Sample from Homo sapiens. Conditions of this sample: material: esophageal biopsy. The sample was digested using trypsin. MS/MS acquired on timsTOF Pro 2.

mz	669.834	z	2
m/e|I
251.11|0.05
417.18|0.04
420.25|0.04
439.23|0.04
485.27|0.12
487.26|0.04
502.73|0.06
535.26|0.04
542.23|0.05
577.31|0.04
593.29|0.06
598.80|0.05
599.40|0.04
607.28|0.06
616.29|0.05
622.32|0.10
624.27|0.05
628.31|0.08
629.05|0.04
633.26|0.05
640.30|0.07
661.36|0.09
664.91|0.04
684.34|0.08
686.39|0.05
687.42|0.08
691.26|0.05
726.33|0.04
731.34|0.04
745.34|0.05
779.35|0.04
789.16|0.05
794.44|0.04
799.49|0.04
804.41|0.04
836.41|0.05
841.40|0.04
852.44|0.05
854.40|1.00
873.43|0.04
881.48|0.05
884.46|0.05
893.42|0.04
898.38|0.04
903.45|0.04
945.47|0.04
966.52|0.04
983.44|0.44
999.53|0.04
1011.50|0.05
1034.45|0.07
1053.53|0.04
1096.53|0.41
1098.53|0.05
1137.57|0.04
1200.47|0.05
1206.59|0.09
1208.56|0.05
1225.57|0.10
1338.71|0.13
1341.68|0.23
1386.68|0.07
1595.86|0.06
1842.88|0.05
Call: LEIEPEW[Trp->Kynurenin]AYGK
Assignment confidence: probable
Modifications: oxidation to kynurenine on W7; Monoisotopic mass: 1337.6503 Da; Organism: Homo sapiens
Explained peaks: 417.18 (internal PEW[Trp->Kynurenin]); 628.31 (y5); 854.40 (y7); 983.44 (y8); 1096.53 (y9); 1225.57 (y10)